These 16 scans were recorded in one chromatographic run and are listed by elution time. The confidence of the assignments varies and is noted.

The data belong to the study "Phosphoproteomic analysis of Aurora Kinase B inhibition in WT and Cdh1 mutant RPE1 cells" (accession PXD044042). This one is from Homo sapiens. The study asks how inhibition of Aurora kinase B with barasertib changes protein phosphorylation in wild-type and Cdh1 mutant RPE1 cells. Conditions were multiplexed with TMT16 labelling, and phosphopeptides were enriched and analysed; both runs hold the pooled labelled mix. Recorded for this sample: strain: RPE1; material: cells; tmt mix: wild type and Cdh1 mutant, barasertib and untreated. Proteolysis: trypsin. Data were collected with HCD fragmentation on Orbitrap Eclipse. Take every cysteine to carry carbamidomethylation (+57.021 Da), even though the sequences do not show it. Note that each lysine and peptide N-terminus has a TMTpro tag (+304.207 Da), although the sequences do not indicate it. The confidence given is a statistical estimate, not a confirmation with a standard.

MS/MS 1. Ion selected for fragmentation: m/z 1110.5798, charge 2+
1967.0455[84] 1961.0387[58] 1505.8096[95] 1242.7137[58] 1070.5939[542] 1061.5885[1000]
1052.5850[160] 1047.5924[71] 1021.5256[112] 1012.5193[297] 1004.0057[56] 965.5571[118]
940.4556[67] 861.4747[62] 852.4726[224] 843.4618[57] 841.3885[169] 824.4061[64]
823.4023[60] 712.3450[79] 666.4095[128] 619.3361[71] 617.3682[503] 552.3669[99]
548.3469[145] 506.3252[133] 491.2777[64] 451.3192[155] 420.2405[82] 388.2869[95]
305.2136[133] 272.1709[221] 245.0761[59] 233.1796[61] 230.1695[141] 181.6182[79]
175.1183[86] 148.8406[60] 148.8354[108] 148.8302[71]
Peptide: SRS(ph)PESQVIGENTK
Reliability: 0.85
Alternative assignments: SRSPES(ph)QVIGENTK (0.10)
Too few site-determining ions to place the modification firmly.
Monoisotopic mass: 2219.1444 Da | Explained intensity: 46% | Bonds covered: 7 of 13 | Source protein: Isoform 2 of Zinc finger Ran-binding domain-containing protein 2 (ZRANB2, O95218-2)
Ions assigned for the first candidate: {"451.32": "y1", "552.37": "y2", "666.41": "y3", "852.47": "y5", "965.56": "y6", "1505.81": "y11", "548.35": "b2", "1047.59": "y7-NH3", "617.37": "b3-H3PO4", "843.46": "b5-H3PO4", "1061.59": "parent-H3PO4^2", "305.21": "tag ion"}

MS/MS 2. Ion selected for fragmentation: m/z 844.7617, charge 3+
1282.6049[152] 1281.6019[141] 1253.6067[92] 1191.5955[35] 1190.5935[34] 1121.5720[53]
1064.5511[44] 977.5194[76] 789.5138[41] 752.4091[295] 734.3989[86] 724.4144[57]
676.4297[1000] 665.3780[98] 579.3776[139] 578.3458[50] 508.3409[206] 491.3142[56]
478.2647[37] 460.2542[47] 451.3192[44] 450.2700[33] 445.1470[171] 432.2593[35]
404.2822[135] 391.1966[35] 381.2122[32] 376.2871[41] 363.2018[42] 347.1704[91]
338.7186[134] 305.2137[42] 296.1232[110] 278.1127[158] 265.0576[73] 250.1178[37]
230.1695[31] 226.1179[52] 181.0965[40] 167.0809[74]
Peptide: VSSSSPQSGCPS(ph)PTIPAGK
Reliability: 0.90
Alternative assignments: VSSSSPQSGCPSPT(ph)IPAGK (0.10)
Too few site-determining ions to place the modification firmly.
Monoisotopic mass: 2531.2588 Da | Explained intensity: 75% | Bonds covered: 14 of 18 | Source protein: Putative Polycomb group protein ASXL2 (ASXL2, Q76L83)
Ions assigned for the first candidate: {"451.32": "y1", "508.34": "y2", "579.38": "y3", "676.43": "y4", "338.72": "y4^2", "789.51": "y5", "404.28": "b1", "491.31": "b2", "578.35": "b3", "665.38": "b4", "752.41": "b5", "977.52": "b7", "1064.55": "b8", "1121.57": "b9", "1281.60": "b10", "734.40": "b5-H2O", "376.29": "a1", "724.41": "a5", "1253.61": "a10", "226.12": "int. PQ", "265.06": "int. PS(ph)", "305.21": "tag ion", "1282.60": "b10 13C"}

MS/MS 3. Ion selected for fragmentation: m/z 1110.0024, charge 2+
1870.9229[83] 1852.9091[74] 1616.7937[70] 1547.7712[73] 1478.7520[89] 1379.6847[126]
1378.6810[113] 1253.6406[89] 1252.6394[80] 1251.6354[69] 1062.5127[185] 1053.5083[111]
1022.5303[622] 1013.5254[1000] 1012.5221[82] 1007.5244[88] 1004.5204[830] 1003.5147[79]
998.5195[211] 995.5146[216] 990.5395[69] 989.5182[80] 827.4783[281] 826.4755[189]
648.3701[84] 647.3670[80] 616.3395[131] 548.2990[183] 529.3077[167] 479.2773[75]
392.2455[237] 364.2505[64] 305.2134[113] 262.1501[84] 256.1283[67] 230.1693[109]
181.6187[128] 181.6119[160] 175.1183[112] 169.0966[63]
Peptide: SSS(ph)VGSSS(ph)SYPISPAVSR
Reliability: 0.20
Alternative assignments: SSS(ph)VGS(ph)SSSYPISPAVSR (0.20); SSS(ph)VGSSSS(ph)YPISPAVSR (0.20); SSS(ph)VGSS(ph)SSYPISPAVSR (0.15)
Too few site-determining ions to place the modification firmly.
Ions assigned for the first candidate: {"175.12": "y1", "262.15": "y2", "529.31": "y5", "616.34": "y6", "826.48": "y8", "392.25": "b1", "479.28": "b2", "548.30": "b3-H3PO4", "647.37": "b4-H3PO4", "364.25": "a1", "305.21": "tag ion"}

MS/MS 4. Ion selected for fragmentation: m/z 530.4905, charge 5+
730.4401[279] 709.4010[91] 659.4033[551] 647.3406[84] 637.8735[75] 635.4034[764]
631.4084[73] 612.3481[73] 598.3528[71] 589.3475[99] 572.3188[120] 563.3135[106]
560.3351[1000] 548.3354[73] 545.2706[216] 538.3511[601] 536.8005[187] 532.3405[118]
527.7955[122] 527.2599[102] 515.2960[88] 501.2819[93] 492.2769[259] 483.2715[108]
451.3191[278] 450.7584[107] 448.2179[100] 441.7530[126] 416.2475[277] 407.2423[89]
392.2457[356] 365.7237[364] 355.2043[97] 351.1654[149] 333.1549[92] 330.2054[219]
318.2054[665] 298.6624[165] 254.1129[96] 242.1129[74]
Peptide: SPAVATS(ph)TAAPPPPSSPLPSK
Reliability: 0.45
Alternative assignments: SPAVAT(ph)STAAPPPPSSPLPSK (0.35); SPAVATST(ph)AAPPPPSSPLPSK (0.05)
Too few site-determining ions to place the modification firmly.
Source protein: Ubiquitin-associated protein 2-like (UBAP2L, Q14157)
Ions assigned for the first candidate: {"451.32": "y1", "538.35": "y2", "635.40": "y3", "318.21": "y3^2", "392.25": "b1", "560.34": "b3", "659.40": "b4", "730.44": "b5", "598.35": "y9-H2O^2", "532.34": "a3", "631.41": "a4"}

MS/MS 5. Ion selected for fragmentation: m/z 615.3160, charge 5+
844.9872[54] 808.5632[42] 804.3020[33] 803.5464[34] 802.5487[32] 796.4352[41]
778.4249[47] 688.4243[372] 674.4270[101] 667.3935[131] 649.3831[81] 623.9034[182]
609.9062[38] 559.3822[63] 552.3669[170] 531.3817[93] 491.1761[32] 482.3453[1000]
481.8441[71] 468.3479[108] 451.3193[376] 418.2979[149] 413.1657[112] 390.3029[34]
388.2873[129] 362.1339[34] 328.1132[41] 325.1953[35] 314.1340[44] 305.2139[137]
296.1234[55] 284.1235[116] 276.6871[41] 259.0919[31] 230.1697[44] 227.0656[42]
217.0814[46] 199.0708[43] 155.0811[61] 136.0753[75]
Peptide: LLKPGEEPSEY(ph)TDEEDTK
Reliability: 0.55
Alternative assignments: LLKPGEEPSEYT(ph)DEEDTK (0.35); LLKPGEEPS(ph)EYTDEEDTK (0.05)
Too few site-determining ions to place the modification firmly.
Source protein: Membrane-associated progesterone receptor component 2 (PGRMC2, O15173)
Ions assigned for the first candidate: {"451.32": "y1", "552.37": "y2", "276.69": "y2^2", "667.39": "y3", "796.44": "y4", "418.30": "b1", "531.38": "b2", "482.35": "b3^2", "559.38": "b5^2", "623.90": "b6^2", "688.42": "b7^2", "844.99": "b10^2", "649.38": "y3-H2O", "325.20": "y3-H2O^2", "778.42": "y4-H2O", "390.30": "a1", "155.08": "int. PG", "199.07": "int. SE-H2O", "217.08": "int. SE", "259.09": "int. EE", "284.12": "int. PGE", "296.12": "int. EPS-H2O", "314.13": "int. EPS", "413.17": "int. PGEE", "136.08": "Imm-Y", "305.21": "tag ion"}

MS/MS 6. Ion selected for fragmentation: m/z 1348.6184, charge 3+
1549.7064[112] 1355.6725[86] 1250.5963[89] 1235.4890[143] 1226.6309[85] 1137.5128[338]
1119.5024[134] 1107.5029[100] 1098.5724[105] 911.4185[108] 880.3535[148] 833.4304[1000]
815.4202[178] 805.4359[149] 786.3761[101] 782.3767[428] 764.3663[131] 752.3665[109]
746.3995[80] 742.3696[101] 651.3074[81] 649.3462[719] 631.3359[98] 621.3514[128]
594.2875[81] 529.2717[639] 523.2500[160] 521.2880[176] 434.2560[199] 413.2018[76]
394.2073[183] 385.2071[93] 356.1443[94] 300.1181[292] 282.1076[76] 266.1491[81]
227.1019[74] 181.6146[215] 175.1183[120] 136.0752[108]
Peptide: ESQPSPPAQEAGYSTLAQSYPSDLPEEPSS(ph)PQER
Reliability: 0.80
Alternative assignments: ESQPSPPAQEAGYSTLAQSYPSDLPEEPS(ph)SPQER (0.10)
Too few site-determining ions to place the modification firmly.
Source protein: Microtubule-associated protein 2 (MAP2, P11137)
Ions assigned for the first candidate: {"175.12": "y1", "529.27": "y4", "880.35": "y7", "1235.49": "y10", "434.26": "b1", "521.29": "b2", "649.35": "b3", "746.40": "b4", "833.43": "b5", "1098.57": "b8", "1226.63": "b9", "1355.67": "b10", "782.38": "y7-H3PO4", "911.42": "y8-H3PO4", "1137.51": "y10-H3PO4", "1250.60": "y11-H3PO4", "1549.71": "y14-H3PO4", "631.34": "b3-H2O", "815.42": "b5-H2O", "621.35": "a3", "805.44": "a5", "227.10": "int. PE", "266.15": "int. PPA", "282.11": "int. PSD-H2O", "300.12": "int. PSD", "356.14": "int. PEE", "394.21": "int. PPAQ", "413.20": "int. PSDL", "523.25": "int. PPAQE", "594.29": "int. PPAQEA", "136.08": "Imm-Y"}

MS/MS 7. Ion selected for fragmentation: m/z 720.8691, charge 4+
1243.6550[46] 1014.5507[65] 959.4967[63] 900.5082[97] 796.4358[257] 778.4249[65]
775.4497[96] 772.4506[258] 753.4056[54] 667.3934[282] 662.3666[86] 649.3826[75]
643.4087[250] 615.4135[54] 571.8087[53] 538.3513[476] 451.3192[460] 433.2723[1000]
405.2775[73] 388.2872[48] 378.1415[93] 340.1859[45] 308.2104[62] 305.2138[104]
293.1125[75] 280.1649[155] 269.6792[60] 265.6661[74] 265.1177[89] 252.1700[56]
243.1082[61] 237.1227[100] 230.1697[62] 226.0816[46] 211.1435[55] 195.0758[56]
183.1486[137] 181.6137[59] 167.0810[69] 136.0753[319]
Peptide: QPLEQNQTIS(ph)PLSTYEESK
Reliability: 0.80
Alternative assignments: QPLEQNQTISPLS(ph)TYEESK (0.15); QPLEQNQTISPLST(ph)YEESK (0.05)
Too few site-determining ions to place the modification firmly.
Source protein: Zinc finger protein 148 (ZNF148, Q9UQR1)
Ions assigned for the first candidate: {"451.32": "y1", "538.35": "y2", "269.68": "y2^2", "667.39": "y3", "796.44": "y4", "959.50": "y5", "433.27": "b1", "643.41": "b3", "772.45": "b4", "900.51": "b5", "1014.55": "b6", "1243.66": "b8", "649.38": "y3-H2O", "778.42": "y4-H2O", "405.28": "a1", "615.41": "a3", "183.15": "int. PL-CO", "211.14": "int. PL", "237.12": "int. TY-CO", "243.11": "int. QN", "265.12": "int. TY", "293.11": "int. YE", "340.19": "int. PLE", "378.14": "int. IS(ph)P", "136.08": "Imm-Y", "305.21": "tag ion"}

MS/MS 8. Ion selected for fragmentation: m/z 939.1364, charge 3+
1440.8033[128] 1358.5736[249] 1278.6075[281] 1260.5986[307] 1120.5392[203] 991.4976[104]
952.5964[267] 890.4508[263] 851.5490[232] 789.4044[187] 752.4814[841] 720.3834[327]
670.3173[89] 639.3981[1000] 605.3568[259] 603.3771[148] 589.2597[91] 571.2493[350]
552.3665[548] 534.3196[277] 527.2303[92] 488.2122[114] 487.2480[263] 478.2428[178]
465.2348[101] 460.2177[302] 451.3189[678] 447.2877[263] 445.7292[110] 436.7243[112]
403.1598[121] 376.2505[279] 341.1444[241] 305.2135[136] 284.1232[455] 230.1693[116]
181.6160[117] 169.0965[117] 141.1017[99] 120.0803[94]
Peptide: AASADS(ph)TTEGTPADGFTVLSTK
Reliability: 0.85
Alternative assignments: AASADST(ph)TEGTPADGFTVLSTK (0.10)
Too few site-determining ions to place the modification firmly.
Monoisotopic mass: 2814.3821 Da | Explained intensity: 75% | Bonds covered: 11 of 21 | Source protein: Core histone macro-H2A.1 (MACROH2A1, O75367)
Ions assigned for the first candidate: {"451.32": "y1", "552.37": "y2", "639.40": "y3", "752.48": "y4", "851.55": "y5", "952.60": "y6", "376.25": "b1", "447.29": "b2", "534.32": "b3", "605.36": "b4", "720.38": "b5", "789.40": "b6-H3PO4", "890.45": "b7-H3PO4", "991.50": "b8-H3PO4", "1120.54": "b9-H3PO4", "1278.61": "b11-H3PO4", "1358.57": "b11-H2O", "141.10": "int. PA-CO", "169.10": "int. PA", "284.12": "int. PAD", "341.14": "int. PADG", "488.21": "int. PADGF", "589.26": "int. PADGFT", "120.08": "Imm-F", "305.21": "tag ion"}

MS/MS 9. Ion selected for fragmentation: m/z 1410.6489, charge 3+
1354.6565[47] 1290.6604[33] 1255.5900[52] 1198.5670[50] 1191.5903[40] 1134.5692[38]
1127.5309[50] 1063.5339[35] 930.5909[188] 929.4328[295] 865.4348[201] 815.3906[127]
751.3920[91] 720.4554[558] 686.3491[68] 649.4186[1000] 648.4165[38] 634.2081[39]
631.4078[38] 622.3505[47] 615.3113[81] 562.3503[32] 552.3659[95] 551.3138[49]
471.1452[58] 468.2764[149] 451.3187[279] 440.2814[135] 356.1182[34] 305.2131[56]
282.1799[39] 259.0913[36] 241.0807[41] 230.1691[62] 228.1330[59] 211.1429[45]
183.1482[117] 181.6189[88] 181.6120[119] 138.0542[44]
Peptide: YM(ox)AENPTAGVVQEEEEDNLEYDS(ph)DGNPIAPTK
Reliability: 0.70
Alternative assignments: YM(ox)AENPTAGVVQEEEEDNLEY(ph)DSDGNPIAPTK (0.15)
Too few site-determining ions to place the modification firmly.
Source protein: ATP-dependent RNA helicase DDX42 (DDX42, Q86XP3)
Ions assigned for the first candidate: {"451.32": "y1", "552.37": "y2", "649.42": "y3", "720.46": "y4", "930.59": "y6", "468.28": "b1", "615.31": "b2", "686.35": "b3", "815.39": "b4", "929.43": "b5", "1127.53": "b7", "1198.57": "b8", "1255.59": "b9", "1354.66": "b10", "631.41": "y3-H2O", "551.31": "b2-CH4SO", "622.35": "b3-CH4SO", "751.39": "b4-CH4SO", "865.43": "b5-CH4SO", "1063.53": "b7-CH4SO", "1134.57": "b8-CH4SO", "1191.59": "b9-CH4SO", "1290.66": "b10-CH4SO", "440.28": "a1", "183.15": "int. PI-CO", "211.14": "int. PI", "228.13": "int. VQ", "241.08": "int. EE-H2O", "259.09": "int. EE", "282.18": "int. PIA", "305.21": "tag ion"}

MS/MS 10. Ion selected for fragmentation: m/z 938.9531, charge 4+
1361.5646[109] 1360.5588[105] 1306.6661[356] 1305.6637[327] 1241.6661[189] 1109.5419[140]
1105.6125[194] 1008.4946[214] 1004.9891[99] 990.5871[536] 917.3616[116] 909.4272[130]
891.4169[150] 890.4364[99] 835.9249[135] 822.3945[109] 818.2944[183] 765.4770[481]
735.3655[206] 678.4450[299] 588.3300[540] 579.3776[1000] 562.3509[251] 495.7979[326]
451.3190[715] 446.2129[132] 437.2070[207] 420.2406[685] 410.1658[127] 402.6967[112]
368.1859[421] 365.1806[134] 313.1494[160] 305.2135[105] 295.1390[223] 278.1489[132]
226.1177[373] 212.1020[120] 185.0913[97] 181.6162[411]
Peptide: DPAM(ox)SSVTLT(ph)PPTS(ph)PEEVQTVDPQSVQK
Reliability: 0.65
Alternative assignments: DPAM(ox)SSVTLT(ph)PPT(ph)SPEEVQTVDPQSVQK (0.10); DPAM(ox)SSVTLT(ph)PPTSPEEVQT(ph)VDPQSVQK (0.05); DPAM(ox)SSVTLTPPT(ph)S(ph)PEEVQTVDPQSVQK (0.05)
Too few site-determining ions to place the modification firmly.
Source protein: Mediator of RNA polymerase II transcription subunit 13 (MED13, Q9UHV7)
Ions assigned for the first candidate: {"451.32": "y1", "579.38": "y2", "678.45": "y3", "765.48": "y4", "990.59": "y6", "495.80": "y6^2", "1105.61": "y7", "420.24": "b1", "588.33": "b3", "735.37": "b4", "822.39": "b5", "909.43": "b6", "1008.49": "b7", "1109.54": "b8", "562.35": "y2-NH3", "891.42": "b6-H2O", "1305.66": "b10-H3PO4", "226.12": "int. PQ", "295.14": "int. PQS-H2O", "313.15": "int. PQS", "305.21": "tag ion", "1306.67": "b10-H3PO4 13C"}

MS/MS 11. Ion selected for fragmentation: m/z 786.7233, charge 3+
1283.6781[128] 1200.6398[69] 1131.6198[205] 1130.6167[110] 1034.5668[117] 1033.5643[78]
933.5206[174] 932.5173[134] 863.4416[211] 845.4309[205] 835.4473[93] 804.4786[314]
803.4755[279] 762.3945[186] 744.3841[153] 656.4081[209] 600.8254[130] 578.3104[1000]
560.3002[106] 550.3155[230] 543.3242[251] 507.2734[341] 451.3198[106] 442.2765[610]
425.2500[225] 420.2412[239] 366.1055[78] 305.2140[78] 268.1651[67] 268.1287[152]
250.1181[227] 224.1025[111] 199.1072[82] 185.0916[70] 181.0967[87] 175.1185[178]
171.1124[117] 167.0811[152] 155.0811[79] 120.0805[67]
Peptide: DSAPSTPTS(ph)PTEFLTPGLR
Reliability: 0.85
Alternative assignments: DSAPSTPT(ph)SPTEFLTPGLR (0.10)
Too few site-determining ions to place the modification firmly.
Monoisotopic mass: 2357.1477 Da | Explained intensity: 77% | Bonds covered: 13 of 18 | Source protein: Sacsin (SACS, Q9NZJ4)
Ions assigned for the first candidate: {"175.12": "y1", "442.28": "y4", "543.32": "y5", "656.41": "y6", "803.48": "y7", "932.52": "y8", "1033.56": "y9", "1130.62": "y10", "420.24": "b1", "507.27": "b2", "578.31": "b3", "762.39": "b5", "863.44": "b6", "425.25": "y4-NH3", "560.30": "b3-H2O", "744.38": "b5-H2O", "845.43": "b6-H2O", "550.32": "a3", "835.45": "a6", "155.08": "int. PG", "167.08": "int. PS-H2O", "171.11": "int. GL", "181.10": "int. TP-H2O", "185.09": "int. PS", "199.11": "int. TP", "268.17": "int. PGL", "366.11": "int. PTS(ph)", "120.08": "Imm-F", "305.21": "tag ion"}

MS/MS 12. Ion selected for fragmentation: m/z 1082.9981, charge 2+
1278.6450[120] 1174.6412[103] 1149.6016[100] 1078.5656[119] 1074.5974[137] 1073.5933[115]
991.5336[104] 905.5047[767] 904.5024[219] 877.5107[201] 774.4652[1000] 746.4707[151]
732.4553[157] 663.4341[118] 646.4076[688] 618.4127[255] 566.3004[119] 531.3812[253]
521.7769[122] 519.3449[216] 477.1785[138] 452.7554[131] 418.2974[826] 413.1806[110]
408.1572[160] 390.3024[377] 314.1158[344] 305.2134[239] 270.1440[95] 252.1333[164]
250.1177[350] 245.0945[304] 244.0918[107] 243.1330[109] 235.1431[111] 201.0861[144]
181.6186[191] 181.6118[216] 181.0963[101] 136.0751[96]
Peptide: ILDQMPATPSS(ph)PM(ox)YVD
Reliability: 0.80
Alternative assignments: ILDQMPATPS(ph)SPM(ox)YVD (0.05)
Too few site-determining ions to place the modification firmly.
Source protein: Dual specificity mitogen-activated protein kinase kinase 4 (MAP2K4, P45985)
Ions assigned for the first candidate: {"418.30": "b1", "531.38": "b2", "646.41": "b3", "774.47": "b4", "905.50": "b5", "1073.59": "b7", "1174.64": "b8", "390.30": "a1", "618.41": "a3", "746.47": "a4", "877.51": "a5", "244.09": "int. DQ", "245.09": "int. PM(ox)", "252.13": "int. PAT-H2O", "270.14": "int. PAT", "408.16": "int. PM(ox)Y", "136.08": "Imm-Y", "305.21": "tag ion", "1074.60": "b7 13C"}

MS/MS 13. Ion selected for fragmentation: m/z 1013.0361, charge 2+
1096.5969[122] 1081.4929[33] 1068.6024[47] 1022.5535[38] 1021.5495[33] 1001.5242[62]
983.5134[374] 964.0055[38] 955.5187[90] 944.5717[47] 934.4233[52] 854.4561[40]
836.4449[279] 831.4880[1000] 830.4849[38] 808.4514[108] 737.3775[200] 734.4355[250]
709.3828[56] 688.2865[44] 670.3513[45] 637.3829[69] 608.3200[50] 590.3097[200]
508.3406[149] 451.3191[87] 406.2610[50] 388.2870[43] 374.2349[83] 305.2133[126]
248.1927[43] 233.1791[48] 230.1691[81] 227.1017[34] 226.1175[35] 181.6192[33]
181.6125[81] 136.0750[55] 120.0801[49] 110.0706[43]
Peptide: S(ph)TDFVFIPPEGK
Reliability: 0.90
Alternative assignments: ST(ph)DFVFIPPEGK (0.05)
Too few site-determining ions to place the modification firmly.
Monoisotopic mass: 2024.0517 Da | Explained intensity: 71% | Bonds covered: 8 of 11 | Source protein: Telomere-associated protein RIF1 (RIF1, Q5UIP0)
Ions assigned for the first candidate: {"451.32": "y1", "508.34": "y2", "637.38": "y3", "734.44": "y4", "831.49": "y5", "944.57": "y6", "688.29": "b3", "934.42": "b5", "1081.49": "b6", "590.31": "b3-H3PO4", "737.38": "b4-H3PO4", "836.44": "b5-H3PO4", "983.51": "b6-H3PO4", "1096.60": "b7-H3PO4", "227.10": "int. PE", "120.08": "Imm-F", "305.21": "tag ion"}

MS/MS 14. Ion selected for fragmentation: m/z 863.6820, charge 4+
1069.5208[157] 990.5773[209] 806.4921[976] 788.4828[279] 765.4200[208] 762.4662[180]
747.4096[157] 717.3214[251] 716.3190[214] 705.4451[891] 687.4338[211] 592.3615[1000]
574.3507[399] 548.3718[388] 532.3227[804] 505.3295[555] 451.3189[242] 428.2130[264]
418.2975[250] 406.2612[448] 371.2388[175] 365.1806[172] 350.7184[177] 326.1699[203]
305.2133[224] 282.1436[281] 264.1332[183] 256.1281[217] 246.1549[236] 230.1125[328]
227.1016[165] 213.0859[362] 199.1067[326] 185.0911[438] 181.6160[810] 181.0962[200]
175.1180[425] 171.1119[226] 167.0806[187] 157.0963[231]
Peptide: TVSLTPSPTTQVETPDLVDHDNTS(ph)PLFR
Reliability: 0.45
Alternative assignments: TVSLTPSPTTQVET(ph)PDLVDHDNTSPLFR (0.20); TVSLTPSPTTQVETPDLVDHDNT(ph)SPLFR (0.05); TVSLTPSPT(ph)TQVETPDLVDHDNTSPLFR (0.05)
Too few site-determining ions to place the modification firmly.
Ions assigned for the first candidate: {"175.12": "y1", "532.32": "y4", "406.26": "b1", "505.33": "b2", "592.36": "b3", "705.45": "b4", "806.49": "b5", "990.58": "b7", "574.35": "b3-H2O", "687.43": "b4-H2O", "788.48": "b5-H2O", "157.10": "int. PS-CO", "167.08": "int. PS-H2O", "171.11": "int. TP-CO", "181.10": "int. TP-H2O", "185.09": "int. PS", "199.11": "int. TP", "213.09": "int. PD", "230.11": "int. TQ", "264.13": "int. PSP-H2O", "282.14": "int. PSP", "326.17": "int. PDL", "428.21": "int. PTTQ", "305.21": "tag ion"}

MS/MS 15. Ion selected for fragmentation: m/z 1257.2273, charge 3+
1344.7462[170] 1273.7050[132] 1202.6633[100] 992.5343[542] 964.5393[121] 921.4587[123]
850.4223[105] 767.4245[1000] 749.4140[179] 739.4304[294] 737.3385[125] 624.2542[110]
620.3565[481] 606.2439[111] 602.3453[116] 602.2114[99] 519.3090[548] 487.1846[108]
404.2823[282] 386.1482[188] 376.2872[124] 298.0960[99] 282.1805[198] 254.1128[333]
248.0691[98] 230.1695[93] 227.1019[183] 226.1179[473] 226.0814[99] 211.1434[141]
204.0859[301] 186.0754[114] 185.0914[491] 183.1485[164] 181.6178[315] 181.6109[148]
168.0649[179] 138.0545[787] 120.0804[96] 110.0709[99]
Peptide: VDTFPQPLAAPQCHTLLAPEMEDNEMSCS(ph)P
Reliability: 0.70
Alternative assignments: VDTFPQPLAAPQCHT(ph)LLAPEMEDNEMSCSP (0.10); VDTFPQPLAAPQCHTLLAPEMEDNEMS(ph)CSP (0.05)
Too few site-determining ions to place the modification firmly.
Source protein: tRNA (cytidine(32)/guanosine(34)-2'-O)-methyltransferase (FTSJ1, Q9UET6)
Ions assigned for the first candidate: {"404.28": "b1", "519.31": "b2", "620.36": "b3", "767.42": "b4", "992.53": "b6", "1202.66": "b8", "1273.71": "b9", "1344.75": "b10", "185.09": "y2-H3PO4", "602.35": "b3-H2O", "749.41": "b4-H2O", "376.29": "a1", "739.43": "a4", "964.54": "a6", "183.15": "int. PL-CO", "211.14": "int. PL", "226.12": "int. PQ", "227.10": "int. PE", "248.07": "int. SC", "282.18": "int. PLA", "298.10": "int. CH", "386.15": "int. PQC", "487.18": "int. PEME", "602.21": "int. PEMED", "624.25": "int. PQCHT", "737.34": "int. PQCHTL", "110.07": "Imm-H", "120.08": "Imm-F"}

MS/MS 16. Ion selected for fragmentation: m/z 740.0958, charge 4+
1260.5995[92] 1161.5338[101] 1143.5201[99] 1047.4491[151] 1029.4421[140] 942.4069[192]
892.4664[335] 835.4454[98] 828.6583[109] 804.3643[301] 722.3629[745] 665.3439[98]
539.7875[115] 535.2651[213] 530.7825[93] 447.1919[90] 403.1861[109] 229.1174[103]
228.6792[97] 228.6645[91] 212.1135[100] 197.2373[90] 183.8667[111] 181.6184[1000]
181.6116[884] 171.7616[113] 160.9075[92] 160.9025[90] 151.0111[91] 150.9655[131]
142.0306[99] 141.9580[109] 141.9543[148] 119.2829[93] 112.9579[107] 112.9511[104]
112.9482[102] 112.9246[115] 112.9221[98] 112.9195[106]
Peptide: SESGGLGVSMVEYVLSSS(ph)PGDSCLR
Reliability: 0.60
Alternative assignments: SESGGLGVSMVEYVLSS(ph)SPGDSCLR (0.15); SESGGLGVSMVEYVLS(ph)SSPGDSCLR (0.10)
Too few site-determining ions to place the modification firmly.
Source protein: Pumilio homolog 1 (PUM1, Q14671)
Ions assigned for the first candidate: {"535.27": "y4", "804.36": "y7", "665.34": "b4", "722.36": "b5", "835.45": "b6", "892.47": "b7", "1047.45": "y10-H3PO4", "447.19": "int. SMVE"}